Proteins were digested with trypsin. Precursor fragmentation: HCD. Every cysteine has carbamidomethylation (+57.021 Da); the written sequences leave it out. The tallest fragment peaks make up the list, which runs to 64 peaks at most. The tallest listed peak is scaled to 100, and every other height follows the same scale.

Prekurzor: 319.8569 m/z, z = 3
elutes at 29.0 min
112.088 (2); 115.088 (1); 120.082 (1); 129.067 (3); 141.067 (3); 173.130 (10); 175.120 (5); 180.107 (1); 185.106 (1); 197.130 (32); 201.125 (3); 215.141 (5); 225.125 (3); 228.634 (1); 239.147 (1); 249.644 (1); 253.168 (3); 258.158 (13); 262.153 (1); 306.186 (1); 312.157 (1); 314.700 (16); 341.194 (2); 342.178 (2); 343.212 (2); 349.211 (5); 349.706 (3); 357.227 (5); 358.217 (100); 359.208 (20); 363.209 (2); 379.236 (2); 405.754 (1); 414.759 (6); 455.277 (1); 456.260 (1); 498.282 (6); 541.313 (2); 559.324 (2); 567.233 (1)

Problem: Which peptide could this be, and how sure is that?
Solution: ELSLRPSR
Match confidence: very strong, 99%

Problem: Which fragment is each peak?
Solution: 112.088 -> imm R-NH3; 173.130 -> internal-LS-CO; 175.120 -> y1; 180.107 -> y3^2; 201.125 -> internal-LS; 215.141 -> a2; 225.125 -> b2-H2O; 239.147 -> y6^3; 249.644 -> y4-NH3^2; 258.158 -> y4^2; 262.153 -> y2; 306.186 -> y5-NH3^2; 312.157 -> b3-H2O; 314.700 -> y5^2; 341.194 -> y3-H2O; 342.178 -> y3-NH3; 349.211 -> y6-H2O^2; 349.706 -> y6-NH3^2; 357.227 -> internal-SLR; 358.217 -> y6^2; 359.208 -> y3; 405.754 -> y7-H2O^2; 414.759 -> y7^2; 498.282 -> y4-NH3